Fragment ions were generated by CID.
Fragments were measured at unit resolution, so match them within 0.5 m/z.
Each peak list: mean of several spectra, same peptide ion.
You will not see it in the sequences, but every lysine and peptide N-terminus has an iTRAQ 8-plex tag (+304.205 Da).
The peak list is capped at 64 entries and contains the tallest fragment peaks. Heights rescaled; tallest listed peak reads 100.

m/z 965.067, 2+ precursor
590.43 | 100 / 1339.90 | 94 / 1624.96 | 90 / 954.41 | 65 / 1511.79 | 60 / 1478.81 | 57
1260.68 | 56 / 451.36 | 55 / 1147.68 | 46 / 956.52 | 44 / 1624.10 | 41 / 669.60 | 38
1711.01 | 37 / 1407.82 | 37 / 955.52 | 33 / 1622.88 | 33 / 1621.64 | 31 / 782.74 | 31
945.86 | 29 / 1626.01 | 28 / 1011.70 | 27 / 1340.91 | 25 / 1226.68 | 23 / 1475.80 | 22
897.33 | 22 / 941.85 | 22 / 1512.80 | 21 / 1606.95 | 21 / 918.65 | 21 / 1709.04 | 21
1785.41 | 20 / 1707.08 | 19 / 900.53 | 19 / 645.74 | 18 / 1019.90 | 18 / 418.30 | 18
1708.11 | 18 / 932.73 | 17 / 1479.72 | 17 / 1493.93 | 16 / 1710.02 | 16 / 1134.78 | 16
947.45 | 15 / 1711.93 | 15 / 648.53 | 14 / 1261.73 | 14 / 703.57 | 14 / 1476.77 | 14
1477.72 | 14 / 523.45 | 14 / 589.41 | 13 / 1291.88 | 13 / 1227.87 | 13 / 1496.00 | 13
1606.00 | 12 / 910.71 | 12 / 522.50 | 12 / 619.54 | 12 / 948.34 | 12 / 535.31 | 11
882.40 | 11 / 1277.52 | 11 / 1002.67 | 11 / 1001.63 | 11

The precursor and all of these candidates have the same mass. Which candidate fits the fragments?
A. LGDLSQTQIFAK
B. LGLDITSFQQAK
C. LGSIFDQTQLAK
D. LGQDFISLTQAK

Which one? A, LGDLSQTQIFAK. Tally of matched b and y ions: 18 for A, 8 for B, 6 for C and 6 for D.

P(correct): 99%
What each peak is: 590.43 -> b3; 1339.90 -> y9; 1511.79 -> y11; 1478.81 -> b11; 1260.68 -> b9; 451.36 -> y1; 1147.68 -> b8; 956.52 -> precursor-H2O^2; 669.60 -> y3; 1407.82 -> b10; 782.74 -> y4; 1011.70 -> y6; 1340.91 -> y9+i; 1226.68 -> y8; 1512.80 -> y11+i; 918.65 -> b6; 900.53 -> b6-H2O; 418.30 -> b1; 1479.72 -> b11+i; 1493.93 -> y11-H2O; 1261.73 -> b9+i; 703.57 -> b4; 1227.87 -> y8+i; 910.71 -> y5; 522.50 -> y2; 1002.67 -> b7-NH3; 1001.63 -> b7-H2O